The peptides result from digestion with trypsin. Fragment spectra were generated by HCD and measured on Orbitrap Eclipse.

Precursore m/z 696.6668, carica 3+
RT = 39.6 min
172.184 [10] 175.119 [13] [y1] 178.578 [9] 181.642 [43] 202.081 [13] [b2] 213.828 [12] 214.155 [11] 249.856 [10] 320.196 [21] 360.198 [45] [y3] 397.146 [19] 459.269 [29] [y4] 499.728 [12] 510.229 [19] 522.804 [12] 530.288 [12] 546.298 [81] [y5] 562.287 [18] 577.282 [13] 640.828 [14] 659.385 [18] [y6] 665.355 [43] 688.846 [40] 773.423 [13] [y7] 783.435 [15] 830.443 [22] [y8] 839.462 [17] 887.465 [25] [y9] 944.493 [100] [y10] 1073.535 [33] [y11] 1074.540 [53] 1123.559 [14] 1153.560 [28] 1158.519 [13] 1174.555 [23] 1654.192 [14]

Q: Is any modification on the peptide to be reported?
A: No modification to report.

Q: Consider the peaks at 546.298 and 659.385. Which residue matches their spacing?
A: The residue matching the gap of 113.087 is leucine or isoleucine (L/I), residue mass 113.084.

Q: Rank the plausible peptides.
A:
1) SNDGLDAQLTEGGGNLSVGQR | secure, 99%

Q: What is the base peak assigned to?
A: The peak at m/z 944.493 is the ion y10, which here means the last 10 residues (GGGNLSVGQR), charge 1+.